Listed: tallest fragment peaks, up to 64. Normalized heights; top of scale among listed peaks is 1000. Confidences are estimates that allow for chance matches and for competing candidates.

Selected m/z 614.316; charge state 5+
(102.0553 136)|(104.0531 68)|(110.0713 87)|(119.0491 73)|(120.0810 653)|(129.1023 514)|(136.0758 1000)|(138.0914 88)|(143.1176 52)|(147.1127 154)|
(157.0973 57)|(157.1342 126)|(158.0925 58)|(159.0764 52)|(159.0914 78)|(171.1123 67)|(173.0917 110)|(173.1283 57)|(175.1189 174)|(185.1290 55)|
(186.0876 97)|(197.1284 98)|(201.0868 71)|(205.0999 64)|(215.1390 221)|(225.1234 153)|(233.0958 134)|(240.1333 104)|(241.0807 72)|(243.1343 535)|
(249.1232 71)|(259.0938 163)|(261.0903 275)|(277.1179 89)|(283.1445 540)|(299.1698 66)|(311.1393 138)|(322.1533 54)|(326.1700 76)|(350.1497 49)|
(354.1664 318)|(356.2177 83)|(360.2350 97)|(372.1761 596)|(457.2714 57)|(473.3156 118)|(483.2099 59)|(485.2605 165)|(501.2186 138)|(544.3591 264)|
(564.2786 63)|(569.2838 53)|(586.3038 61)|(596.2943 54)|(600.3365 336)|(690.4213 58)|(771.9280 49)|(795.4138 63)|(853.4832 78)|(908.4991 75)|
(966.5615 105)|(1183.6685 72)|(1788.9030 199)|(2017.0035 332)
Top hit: YFEALGLEKPMPEDGYRGEDIIAIGKR (90%)
Theoretical neutral mass: 3066.5485 Da | Protein: Arginine--tRNA ligase (argS, P46906) | Protein positions: 187-213 | Organism: Bacillus subtilis | Measured neutral mass: 3066.544 Da | Order taken from the database: Y1-F2, E3-K9, P10-M11, P12-I22, G25-K26
Peak annotations: 102.06 [imm E], 104.05 [imm M], 120.08 [imm F], 136.08 [imm Y], 158.09 [y1-NH3], 175.12 [y1], 283.14 [a2], 311.14 [b2], 360.24 [y3], 473.32 [y4], 544.36 [y5], 1788.90 [y16], 2017.00 [y18]

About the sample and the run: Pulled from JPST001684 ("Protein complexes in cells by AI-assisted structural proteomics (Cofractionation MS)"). This sample is of Bacillus subtilis subsp. subtilis str. 168 origin. Recorded for this sample: strain: 168. Proteins were digested with trypsin. The experiment used Q Exactive as its mass spectrometer.